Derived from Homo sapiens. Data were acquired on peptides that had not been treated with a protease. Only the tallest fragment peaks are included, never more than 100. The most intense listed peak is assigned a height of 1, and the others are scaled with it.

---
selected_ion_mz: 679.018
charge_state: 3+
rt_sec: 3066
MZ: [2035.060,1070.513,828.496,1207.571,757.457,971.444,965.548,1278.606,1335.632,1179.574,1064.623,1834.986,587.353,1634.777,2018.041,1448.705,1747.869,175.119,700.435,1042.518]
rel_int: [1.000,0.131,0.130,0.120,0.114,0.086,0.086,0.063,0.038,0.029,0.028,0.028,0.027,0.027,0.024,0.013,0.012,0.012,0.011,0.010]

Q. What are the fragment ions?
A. 175.119 y1+, 587.353 y5+, 700.435 y6+, 757.457 y7+, 828.496 y8+, 965.548 y9+, 1064.623 y10+, 1834.986 y16+, 971.444 b8+, 1070.513 b9+, 1207.571 b10+, 1278.606 b11+, 1335.632 b12+, 1448.705 b13+, 1634.777 b15+, 1747.869 b16+, 1042.518 a9+, 1179.574 a10+, 2035.060 precursor+

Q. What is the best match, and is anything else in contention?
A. AEQLRDEEVHAGLGELLR
ID confidence: 99%

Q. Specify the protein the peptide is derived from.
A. Serpin H1 (SERPINH1, P50454), residues 99 to 116.

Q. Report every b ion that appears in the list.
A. b8, b9, b10, b11, b12, b13, b15 and b16.